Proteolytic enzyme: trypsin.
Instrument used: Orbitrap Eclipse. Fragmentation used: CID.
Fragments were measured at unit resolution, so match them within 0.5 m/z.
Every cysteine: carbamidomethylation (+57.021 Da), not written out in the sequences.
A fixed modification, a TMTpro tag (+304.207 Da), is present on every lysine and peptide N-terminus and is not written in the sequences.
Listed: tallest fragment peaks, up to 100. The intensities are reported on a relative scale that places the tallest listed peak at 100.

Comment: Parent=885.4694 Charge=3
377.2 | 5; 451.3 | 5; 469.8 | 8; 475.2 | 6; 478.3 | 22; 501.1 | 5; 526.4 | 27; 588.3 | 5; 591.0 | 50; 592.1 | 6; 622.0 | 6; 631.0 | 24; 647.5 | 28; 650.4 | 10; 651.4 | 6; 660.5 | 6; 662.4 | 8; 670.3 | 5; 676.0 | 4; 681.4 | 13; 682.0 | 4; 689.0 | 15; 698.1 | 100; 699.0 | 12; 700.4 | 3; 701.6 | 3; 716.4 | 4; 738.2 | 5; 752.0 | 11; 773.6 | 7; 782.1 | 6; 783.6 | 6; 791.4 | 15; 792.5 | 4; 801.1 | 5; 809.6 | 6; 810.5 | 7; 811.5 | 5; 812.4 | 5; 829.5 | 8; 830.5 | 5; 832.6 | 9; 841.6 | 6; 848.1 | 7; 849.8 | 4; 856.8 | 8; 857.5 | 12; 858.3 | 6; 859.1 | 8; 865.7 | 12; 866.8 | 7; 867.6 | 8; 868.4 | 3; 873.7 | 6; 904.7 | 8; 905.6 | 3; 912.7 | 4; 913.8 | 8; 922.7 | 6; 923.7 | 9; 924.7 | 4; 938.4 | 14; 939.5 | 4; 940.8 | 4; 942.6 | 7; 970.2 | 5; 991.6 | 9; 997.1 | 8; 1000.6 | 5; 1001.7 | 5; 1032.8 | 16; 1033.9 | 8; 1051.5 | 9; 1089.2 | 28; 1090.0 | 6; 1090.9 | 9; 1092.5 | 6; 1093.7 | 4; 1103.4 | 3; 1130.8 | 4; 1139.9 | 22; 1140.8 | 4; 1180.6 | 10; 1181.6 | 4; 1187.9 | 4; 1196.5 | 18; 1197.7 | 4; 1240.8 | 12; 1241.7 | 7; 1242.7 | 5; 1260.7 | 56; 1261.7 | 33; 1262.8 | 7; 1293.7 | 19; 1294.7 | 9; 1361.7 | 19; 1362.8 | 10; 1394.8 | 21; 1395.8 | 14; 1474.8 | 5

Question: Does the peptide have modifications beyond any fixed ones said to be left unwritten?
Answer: Yes, list oxidation on M2.

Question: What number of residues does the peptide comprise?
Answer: The peptide is 21 residues long.

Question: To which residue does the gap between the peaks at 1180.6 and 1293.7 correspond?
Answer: That is a gap of 113.1, so it matches leucine or isoleucine (L/I) (residue mass 113.1).

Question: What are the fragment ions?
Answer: y3 = 377.2, y4 = 478.3, y6 = 662.4, y7 = 791.4, y9 = 991.6, y10 = 1092.5, y12 = 1260.7, y12++ = 631.0, y13 = 1361.7, y13++ = 681.4, y14 = 1474.8, y16++ = 859.1, b3 = 650.4, b4 = 810.5, b5 = 938.4, b6 = 1051.5, b6++ = 526.4, b7 = 1180.6, b7++ = 591.0, b8 = 1293.7, b8++ = 647.5, b9 = 1394.8, b9++ = 698.1, b12++ = 832.6, b15++ = 997.1, b16++ = 1032.8, b17++ = 1089.2, b18++ = 1139.9, b20++ = 1240.8, y7 M+1 = 792.5, b5 M+1 = 939.5, y10 M+1 = 1093.7, b7 M+1 = 1181.6, y12 M+1 = 1261.7, b8 M+1 = 1294.7, y13 M+1 = 1362.8, b9 M+1 = 1395.8

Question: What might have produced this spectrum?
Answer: {"VM(ox)VCQLEITPATSLEALTMAR": "very high, 99%"}